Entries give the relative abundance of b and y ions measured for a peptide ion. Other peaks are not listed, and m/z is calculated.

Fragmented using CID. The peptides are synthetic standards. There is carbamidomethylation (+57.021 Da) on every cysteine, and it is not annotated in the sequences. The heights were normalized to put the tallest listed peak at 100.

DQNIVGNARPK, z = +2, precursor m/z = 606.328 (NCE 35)
244.093	34	b2+
244.166	34	y2+
358.136	33	b3+
371.222	1	y7++
400.267	6	y3+
427.764	2	y8++
471.220	44	b4+
471.304	44	y4+
484.749	17	b9++
484.785	17	y9++
533.275	1	b10++
548.815	65	y10++
570.288	11	b5+
585.347	10	y5+
627.310	1	b6+
642.368	74	y6+
741.353	100	b7+
741.437	100	y7+
812.390	2	b8+
854.521	14	y8+
968.491	36	b9+
968.564	36	y9+
1065.544	1	b10+

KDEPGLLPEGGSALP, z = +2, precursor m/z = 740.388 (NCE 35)
229.155	1	y2+
244.129	1	b2+
300.192	1	y3+
373.172	2	b3+
377.211	1	b7++
387.224	1	y4+
425.737	1	b8++
444.245	1	y5+
470.225	1	b4+
490.258	1	b9++
501.267	1	y6+
527.246	1	b5+
547.280	1	b11++
626.314	11	b13++
630.309	1	y7+
640.330	9	b6+
682.856	100	b14++
727.362	18	y8+
753.414	21	b7+
840.446	7	y9+
850.467	1	b8+
953.530	1	y10+
979.509	2	b9+
1010.552	1	y11+
1036.531	1	b10+
1093.552	1	b11+
1107.604	3	y12+
1180.584	1	b12+
1236.647	1	y13+
1251.622	4	b13+
1351.674	1	y14+
1364.706	10	b14+

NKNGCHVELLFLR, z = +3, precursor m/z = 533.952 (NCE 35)
175.119	8	y1+
179.098	1	b3++
218.139	1	y3++
243.145	6	b2+
287.624	1	b5++
288.203	4	y2+
331.223	1	y5++
356.153	11	b6++
357.188	7	b3+
405.687	22	b7++
414.210	3	b4+
435.271	22	y3+
445.279	6	y7++
470.209	17	b8++
513.808	14	y8++
526.751	11	b9++
548.355	21	y4+
574.240	6	b5+
583.293	10	b10++
593.824	5	y9++
622.334	22	y10++
656.827	5	b11++
661.440	30	y5+
679.356	100	y11++
711.299	12	b6+
713.369	7	b12++
743.403	8	y12++
790.482	49	y6+
810.368	2	b7+
889.551	10	y7+
939.410	1	b8+
1026.609	1	y8+
1052.494	1	b9+
1243.662	1	y10+